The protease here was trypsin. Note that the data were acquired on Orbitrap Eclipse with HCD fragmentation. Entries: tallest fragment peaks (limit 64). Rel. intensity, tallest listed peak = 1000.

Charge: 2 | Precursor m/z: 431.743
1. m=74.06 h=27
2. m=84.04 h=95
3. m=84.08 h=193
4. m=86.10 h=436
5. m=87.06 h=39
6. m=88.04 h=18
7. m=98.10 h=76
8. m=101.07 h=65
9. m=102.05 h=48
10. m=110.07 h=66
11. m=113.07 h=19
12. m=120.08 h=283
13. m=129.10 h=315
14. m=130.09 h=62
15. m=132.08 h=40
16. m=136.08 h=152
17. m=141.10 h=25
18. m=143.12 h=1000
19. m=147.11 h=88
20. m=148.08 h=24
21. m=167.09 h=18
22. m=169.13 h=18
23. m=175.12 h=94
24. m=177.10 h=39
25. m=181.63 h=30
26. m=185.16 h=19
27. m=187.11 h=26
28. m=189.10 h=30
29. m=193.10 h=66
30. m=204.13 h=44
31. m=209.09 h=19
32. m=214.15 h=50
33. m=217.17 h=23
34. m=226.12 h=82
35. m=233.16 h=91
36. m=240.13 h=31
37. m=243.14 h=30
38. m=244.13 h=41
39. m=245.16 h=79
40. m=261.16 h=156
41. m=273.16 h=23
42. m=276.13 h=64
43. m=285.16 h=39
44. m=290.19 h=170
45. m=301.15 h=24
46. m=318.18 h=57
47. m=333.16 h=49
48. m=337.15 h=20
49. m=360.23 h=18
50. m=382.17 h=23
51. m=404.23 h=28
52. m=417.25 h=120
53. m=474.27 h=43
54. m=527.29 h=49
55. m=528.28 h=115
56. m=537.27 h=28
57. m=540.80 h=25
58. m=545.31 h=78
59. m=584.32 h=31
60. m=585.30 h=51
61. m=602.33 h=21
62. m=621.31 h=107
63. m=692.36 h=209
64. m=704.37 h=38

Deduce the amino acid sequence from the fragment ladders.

The neutral mass calculated from the precursor m/z 431.743 and charge 2+ is 861.471 Da.

y series read C-terminus first; origin at water plus a proton (19.018):
y1 147.11: +128.09 = K
y2 261.16: +114.05 = N
y3 360.23: +99.07 = V
y4 417.25: +57.02 = G
y5 545.31: +128.06 = Q
y6 692.36: +147.05 = F
Gap between the last y ion and the whole peptide (MH+): 170.12 = L/I with the terminal +57.02

Stepping through the b ions from the N-terminus, beginning from a proton (1.007):
b 318.18: +317.17 = an unread stretch
b 602.33: +284.15 = a gap, perhaps Q + R
Remainder from the last b ion to MH+ minus water: 242.14 = a gap, perhaps E + L/I, or K + N

The peptide matched here is [Carbamidomethyl]-LFQGVNK; its mass is calculated as 861.471 Da. The mass differences alone cannot distinguish L from I.

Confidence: good
Fragment assignments: imm. Q-17 84.04, imm. K-17 84.08, imm. L/I 86.10, imm. N 87.06, imm. Q 101.07, imm. F 120.08, y1-18 129.10, y1-17 130.09, a1 143.12, y1 147.11, y2-18 243.14, y2-17 244.13, y2 261.16, y5^2 273.16, int FQ 276.13, int QGV 285.16, a2 290.19, b2 318.18, int FQG 333.16, y3 360.23, y4 417.25, y5-17 528.28, y5 545.31, b5-18 584.32, b5-17 585.30, b5 602.33, y6 692.36